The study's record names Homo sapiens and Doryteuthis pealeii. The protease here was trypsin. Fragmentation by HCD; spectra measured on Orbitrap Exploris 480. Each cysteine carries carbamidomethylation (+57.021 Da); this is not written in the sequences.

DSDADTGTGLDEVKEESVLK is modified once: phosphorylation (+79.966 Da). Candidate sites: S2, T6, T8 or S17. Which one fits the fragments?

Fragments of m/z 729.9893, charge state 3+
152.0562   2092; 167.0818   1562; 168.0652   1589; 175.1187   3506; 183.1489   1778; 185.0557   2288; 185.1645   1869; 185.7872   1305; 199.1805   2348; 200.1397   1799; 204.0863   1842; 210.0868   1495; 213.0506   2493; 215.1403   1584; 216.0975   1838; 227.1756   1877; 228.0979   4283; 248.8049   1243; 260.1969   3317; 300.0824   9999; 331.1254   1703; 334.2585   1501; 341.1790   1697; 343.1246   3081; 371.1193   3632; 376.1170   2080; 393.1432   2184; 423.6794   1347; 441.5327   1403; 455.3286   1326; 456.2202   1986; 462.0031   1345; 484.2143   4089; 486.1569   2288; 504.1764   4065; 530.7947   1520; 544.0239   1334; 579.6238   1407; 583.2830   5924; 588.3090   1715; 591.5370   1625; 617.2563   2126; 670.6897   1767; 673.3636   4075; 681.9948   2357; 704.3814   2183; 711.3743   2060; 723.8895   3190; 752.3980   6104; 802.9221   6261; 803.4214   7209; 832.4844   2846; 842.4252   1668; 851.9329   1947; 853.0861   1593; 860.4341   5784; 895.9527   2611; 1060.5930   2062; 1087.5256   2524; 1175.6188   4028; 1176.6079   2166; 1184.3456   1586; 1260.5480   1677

The modification lies on S2, hence DS(ph)DADTGTGLDEVKEESVLK. The assignment to S2 agrees with y15 2+ at 802.9221, y16 2+ at 860.4341 and y17 2+ at 895.9527, while the assignment to T6 does not. A modification at S2 accounts for y14 2+ at 752.3980, y15 2+ at 802.9221 and y16 2+ at 860.4341, whereas one at T8 does not. The fragment evidence, y14 2+ at 752.3980, y15 2+ at 802.9221 and y16 2+ at 860.4341, agrees with S2 but not with S17.

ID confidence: 99%
What each peak is: 185.06 b2-H3PO4, 215.14 y4-NH3 2+, 216.10 internal GTG, 260.20 y2, 300.08 b3-H3PO4, 371.12 b4-H3PO4, 530.79 y9 2+, 588.31 y10 2+, 673.36 y12 2+, 704.38 y6, 723.89 y13 2+, 752.40 y14 2+, 802.92 y15 2+, 803.42 y15 2+ 13C, 832.48 y7, 860.43 y16 2+, 895.95 y17 2+, 1060.59 y9, 1175.62 y10